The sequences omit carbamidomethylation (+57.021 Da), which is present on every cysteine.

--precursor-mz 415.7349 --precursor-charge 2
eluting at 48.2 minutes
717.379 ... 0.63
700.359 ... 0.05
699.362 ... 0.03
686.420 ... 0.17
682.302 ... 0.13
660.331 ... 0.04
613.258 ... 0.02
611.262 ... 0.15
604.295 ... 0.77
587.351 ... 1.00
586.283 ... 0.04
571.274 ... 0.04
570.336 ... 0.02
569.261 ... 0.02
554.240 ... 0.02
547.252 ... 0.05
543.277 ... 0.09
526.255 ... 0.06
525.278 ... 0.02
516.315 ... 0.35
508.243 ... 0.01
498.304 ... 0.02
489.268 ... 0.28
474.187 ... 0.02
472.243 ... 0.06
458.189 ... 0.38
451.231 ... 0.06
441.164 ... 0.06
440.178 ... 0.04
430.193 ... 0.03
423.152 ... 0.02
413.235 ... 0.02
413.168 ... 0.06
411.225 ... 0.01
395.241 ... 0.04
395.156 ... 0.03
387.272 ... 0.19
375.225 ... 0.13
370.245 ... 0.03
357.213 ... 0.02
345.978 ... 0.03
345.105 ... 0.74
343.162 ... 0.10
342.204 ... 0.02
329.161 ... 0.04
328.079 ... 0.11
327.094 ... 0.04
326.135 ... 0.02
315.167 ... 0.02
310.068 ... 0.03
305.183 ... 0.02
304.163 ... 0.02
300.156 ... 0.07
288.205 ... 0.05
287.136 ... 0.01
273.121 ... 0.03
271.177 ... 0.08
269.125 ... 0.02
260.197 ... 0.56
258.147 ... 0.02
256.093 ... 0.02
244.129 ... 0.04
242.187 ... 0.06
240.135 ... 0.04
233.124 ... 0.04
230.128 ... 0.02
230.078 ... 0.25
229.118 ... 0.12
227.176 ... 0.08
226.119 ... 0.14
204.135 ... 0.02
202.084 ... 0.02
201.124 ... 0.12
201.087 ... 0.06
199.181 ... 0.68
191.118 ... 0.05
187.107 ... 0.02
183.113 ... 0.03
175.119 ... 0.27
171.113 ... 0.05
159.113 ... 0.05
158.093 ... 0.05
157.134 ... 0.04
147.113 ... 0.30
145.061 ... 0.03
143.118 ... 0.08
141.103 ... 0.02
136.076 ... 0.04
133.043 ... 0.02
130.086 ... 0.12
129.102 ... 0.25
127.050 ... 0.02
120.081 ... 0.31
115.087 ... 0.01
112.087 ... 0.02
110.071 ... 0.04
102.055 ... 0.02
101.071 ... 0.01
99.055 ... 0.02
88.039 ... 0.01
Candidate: LLDNDLK
Confidence: 99%
Competing matches: -
PTMs: none
Calculated mass: 829.4545 Da
Share of listed intensity explained: 50%
Cleavages seen: 6 of 6
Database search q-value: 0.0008
Protein match: Uncharacterized protein (g.16850, A0A1B6FCE2)
Location: 258-264
Neutral mass: 829.455 Da
Interpreted peaks: D immonium = 88.039; y1-H2O = 129.102; y1-NH3 = 130.086; y1 = 147.113; a2 = 199.181; b2 = 227.176; y2-H2O = 242.187; y2 = 260.197; b3 = 342.204; internal LDN = 343.162; internal DND = 345.105; y3-H2O = 357.213; y3 = 375.225; internal LDND = 458.189; y4-NH3 = 472.243; y4 = 489.268; a5 = 543.277; b5 = 571.274; y5-H2O = 586.283; y5 = 604.295; y6-H2O = 699.362; y6-NH3 = 700.359; y6 = 717.379

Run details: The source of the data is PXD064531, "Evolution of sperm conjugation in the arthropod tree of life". Sample conditions: organism: Cuerna striata; material: spermatostyles (pooled from several males); extract: SDS-PAGE gel slice, in-gel tryptic digest; fraction: gel slice 2. The protease used was trypsin. Mass spectrometer: Orbitrap Fusion Lumos.